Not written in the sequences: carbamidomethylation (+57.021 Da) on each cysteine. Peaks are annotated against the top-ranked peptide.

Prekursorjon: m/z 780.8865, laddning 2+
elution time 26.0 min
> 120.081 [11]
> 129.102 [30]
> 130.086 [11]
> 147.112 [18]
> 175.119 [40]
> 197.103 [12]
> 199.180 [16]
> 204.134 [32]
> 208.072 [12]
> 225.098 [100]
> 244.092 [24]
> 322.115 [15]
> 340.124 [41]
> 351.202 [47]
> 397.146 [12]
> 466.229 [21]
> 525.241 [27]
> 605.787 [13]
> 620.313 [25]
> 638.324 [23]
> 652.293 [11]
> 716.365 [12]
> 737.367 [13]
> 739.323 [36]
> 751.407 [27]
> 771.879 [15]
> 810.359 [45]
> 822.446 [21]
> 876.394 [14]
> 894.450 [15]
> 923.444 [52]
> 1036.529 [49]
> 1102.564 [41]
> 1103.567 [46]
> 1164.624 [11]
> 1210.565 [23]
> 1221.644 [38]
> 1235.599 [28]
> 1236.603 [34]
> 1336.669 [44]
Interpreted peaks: 147.112 is y1 +K | 204.134 is y2 +G | 351.202 is y3 +F | 466.229 is y4 +D | 652.293 is y6 +AD | 739.323 is y7 +S | 810.359 is y8 +A | 923.444 is y9 +L | 1036.529 is y10 +L | 1164.624 is y11 +K | 1221.644 is y12 +G | 1336.669 is y13 +D | 737.367 is y14^2+ +H | 225.098 is b2 +SH | 340.124 is b3 +D | 397.146 is b4 +G | 525.241 is b5 +K | 638.324 is b6 +L | 751.407 is b7 +L | 822.446 is b8 +A | 1210.565 is b12 | 605.787 is b12^2+ | 129.102 is y1-18 | 130.086 is y1-17 | 322.115 is b3-18 | 620.313 is b6-18 | 197.103 is a2 | 771.879 is precursor-18^2+ | 120.081 is immonium F
Interpretation: SHDGKLLASADDFGK 0.99
Calculated monoisotopic mass: 1559.7580 Da
Precursor error: +0.3 ppm
Matched intensity: 74%
Backbone bonds with an ion: 13 of 14
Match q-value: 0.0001
Neutral mass: 1559.758 Da
Residues whose order the peaks leave open: A10-D11

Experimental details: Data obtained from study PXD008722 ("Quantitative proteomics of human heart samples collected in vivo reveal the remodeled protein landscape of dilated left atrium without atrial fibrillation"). Source organism: Homo sapiens. Recorded for this sample: material: right atrium biopsy; clinical group: mitral valve regurgitation; fraction: 2. Proteins were subjected to digestion with trypsin. For these measurements the instrument was Q Exactive and fragmentation was done by HCD.